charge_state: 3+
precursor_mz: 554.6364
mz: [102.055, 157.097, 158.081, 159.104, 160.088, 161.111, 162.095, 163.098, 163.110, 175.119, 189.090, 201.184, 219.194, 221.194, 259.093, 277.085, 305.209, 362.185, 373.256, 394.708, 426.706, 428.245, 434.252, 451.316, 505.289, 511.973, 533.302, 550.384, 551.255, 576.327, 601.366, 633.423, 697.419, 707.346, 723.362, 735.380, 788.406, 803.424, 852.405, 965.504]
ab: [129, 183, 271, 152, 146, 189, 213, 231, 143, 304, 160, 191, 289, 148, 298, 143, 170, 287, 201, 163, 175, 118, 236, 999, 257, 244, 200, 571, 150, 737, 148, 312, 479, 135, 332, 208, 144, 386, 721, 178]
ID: [+304.2054]-EAAM[+15.9949]EIM[+15.9949]VK[+304.2054]
Certainty: 99%
Other possibilities: none close
Chemical formula: C57[13C]14H124N16[15N]2O22S2 | Precursor mass error: -7.0 ppm | Explained intensity: 51% | Bonds covered: 8 of 8 | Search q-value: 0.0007 | From protein: Crossover junction endonuclease MUS81-like HHH domain-containing protein (PTTT1_LOCUS7767, A0A8J9X1U3) | Protein positions: 125-133 | Taxon: Phaeodactylum tricornutum | Precursor neutral mass: 1660.887 Da | Order not shown by the fragments: none
Marked peaks:
- 451.316: y_1
- 576.327: b_3
- 852.405: b_5
- 550.384: y_2
- 697.419: y_3
- 723.362: b_4
- 633.423: y_3-CH4SO
- 505.289: b_2
- 434.252: b_1
- 533.302: parent-CH4SO^3+
- 305.209: intact tag
- 788.406: b_5-CH4SO
- 277.085: int(M[+15.9949]E)
- 102.055: imm E

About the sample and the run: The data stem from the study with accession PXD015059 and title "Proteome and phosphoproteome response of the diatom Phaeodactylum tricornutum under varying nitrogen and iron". Taxonomy: Phaeodactylum tricornutum. Recorded for this sample: material: cells. The digesting enzyme was trypsin. Mass spectrometer: LTQ Orbitrap Velos.